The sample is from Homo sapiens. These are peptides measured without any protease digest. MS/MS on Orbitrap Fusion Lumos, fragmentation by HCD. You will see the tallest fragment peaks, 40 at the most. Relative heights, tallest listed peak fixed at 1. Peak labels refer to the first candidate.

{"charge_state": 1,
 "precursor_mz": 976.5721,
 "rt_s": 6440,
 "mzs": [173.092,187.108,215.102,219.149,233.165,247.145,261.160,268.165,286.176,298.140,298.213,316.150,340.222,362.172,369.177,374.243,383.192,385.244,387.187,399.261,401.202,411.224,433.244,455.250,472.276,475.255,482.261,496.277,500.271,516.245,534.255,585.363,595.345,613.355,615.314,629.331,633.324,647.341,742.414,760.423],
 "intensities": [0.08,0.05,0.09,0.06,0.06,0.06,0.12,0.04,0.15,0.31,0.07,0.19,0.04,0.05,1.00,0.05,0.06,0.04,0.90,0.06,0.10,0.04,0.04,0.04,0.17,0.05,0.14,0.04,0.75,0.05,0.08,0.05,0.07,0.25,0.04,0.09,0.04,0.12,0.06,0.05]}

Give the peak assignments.
internal TA (173.092), a2 (187.108), b2 (215.102), internal FV-CO (219.149), internal IF-CO (233.165), internal FV (247.145), internal IF (261.160), internal TAI-H2O (268.165), internal TAI (286.176), internal AII (298.213), b3 (316.150), b4-H2O (369.177), internal IIF (374.243), internal VTAI (385.244), b4 (387.187), internal TAII (399.261), a5 (472.276), b5-H2O (482.261), b5 (500.271), a6 (585.363), b6-H2O (595.345), b6 (613.355), b7-H2O (742.414), b7 (760.423)

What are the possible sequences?
DVTAIIFVV (almost certain, 99%)

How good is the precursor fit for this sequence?
The m/z calculates to 976.5714, so the error is +0.8 ppm.

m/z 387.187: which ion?
m/z 387.187 is due to b4, that is, the first 4 residues (DVTA), charge 1+.

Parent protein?
Guanine nucleotide-binding protein G(s) subunit alpha isoforms short (GNAS, P63092), residues 240 to 248.

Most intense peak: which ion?
The peak at m/z 369.177 belongs to b4-H2O, i.e. the first 4 residues (DVTA), charge 1+ after loss of water.